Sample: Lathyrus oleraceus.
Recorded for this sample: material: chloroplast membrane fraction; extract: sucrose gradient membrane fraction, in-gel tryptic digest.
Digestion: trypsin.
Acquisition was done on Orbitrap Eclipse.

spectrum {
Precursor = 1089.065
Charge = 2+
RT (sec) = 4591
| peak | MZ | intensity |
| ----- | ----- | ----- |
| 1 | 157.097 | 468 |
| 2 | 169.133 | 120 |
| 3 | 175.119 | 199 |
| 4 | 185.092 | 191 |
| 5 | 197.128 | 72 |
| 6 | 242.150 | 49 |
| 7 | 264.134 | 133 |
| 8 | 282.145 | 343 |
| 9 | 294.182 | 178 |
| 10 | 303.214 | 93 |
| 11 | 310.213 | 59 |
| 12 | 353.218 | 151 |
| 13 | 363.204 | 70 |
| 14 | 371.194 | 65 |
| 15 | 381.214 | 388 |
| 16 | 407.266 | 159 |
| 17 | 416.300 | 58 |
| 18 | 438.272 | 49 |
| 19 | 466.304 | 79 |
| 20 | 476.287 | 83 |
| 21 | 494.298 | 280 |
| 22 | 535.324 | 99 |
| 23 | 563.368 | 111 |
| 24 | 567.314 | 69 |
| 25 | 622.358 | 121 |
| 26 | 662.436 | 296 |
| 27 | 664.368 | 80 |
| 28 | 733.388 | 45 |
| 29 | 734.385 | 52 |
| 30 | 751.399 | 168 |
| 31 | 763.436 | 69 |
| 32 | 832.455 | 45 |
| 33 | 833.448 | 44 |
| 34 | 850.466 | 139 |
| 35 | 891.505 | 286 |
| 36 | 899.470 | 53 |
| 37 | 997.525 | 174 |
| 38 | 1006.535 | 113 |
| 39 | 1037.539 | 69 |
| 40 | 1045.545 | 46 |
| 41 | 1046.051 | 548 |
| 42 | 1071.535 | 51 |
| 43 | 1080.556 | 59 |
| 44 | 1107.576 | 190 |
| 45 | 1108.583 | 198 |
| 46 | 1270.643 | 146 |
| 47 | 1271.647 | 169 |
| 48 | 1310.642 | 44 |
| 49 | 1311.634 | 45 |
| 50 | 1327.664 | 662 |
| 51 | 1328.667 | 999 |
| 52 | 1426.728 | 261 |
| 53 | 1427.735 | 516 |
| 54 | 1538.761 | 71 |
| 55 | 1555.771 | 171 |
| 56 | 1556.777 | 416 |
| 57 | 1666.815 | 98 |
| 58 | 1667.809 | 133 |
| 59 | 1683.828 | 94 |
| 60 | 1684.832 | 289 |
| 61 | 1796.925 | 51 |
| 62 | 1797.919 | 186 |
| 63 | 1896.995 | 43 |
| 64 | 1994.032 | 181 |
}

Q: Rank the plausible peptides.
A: SPPVLQEVGYTDNDVFIKR
Certainty: almost certain, 99%

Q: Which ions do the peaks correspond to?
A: y11 13C (1328.667), y11 (1327.664), a2 (157.097), b4 (381.214), b3 (282.145), y5 (662.436), y7 (891.505), b5 (494.298), y12 (1426.728), y1 (175.119), y9 13C (1108.583), b2 (185.092), y9 (1107.576), internal PPV (294.182), y13 (1555.771), y10 13C (1271.647), b7 (751.399), internal PPVL (407.266), a4 (353.218), y10 (1270.643), b8 (850.466), y14-17 13C (1667.809), b3-18 (264.134), b6 (622.358), internal PV-28 (169.133), y8 (1006.535), y4 (563.368), internal PPVLQ (535.324), y14-17 (1666.815), y14 (1683.828), y2 (303.214), b5-18 (476.287), internal PPVLQE (664.368), a5 (466.304), internal PV (197.128), y13-17 (1538.761), b4-18 (363.204), internal PVLQE (567.314), internal LQE (371.194), p-17(2+) (1080.556), internal PVL (310.213), y3 (416.300), y15 (1796.925), internal LQ (242.150), internal PVLQ (438.272), y18(2+) (1045.545), b7-18 (733.388), b8-18 (832.455), b8-17 (833.448), y11-17 (1310.642)

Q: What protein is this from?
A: signal peptidase I (KIW84_070406, A0A9D4ZUE7, Pisum sativum), residues 182 to 200.

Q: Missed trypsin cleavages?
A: The peptide has 1, after K18.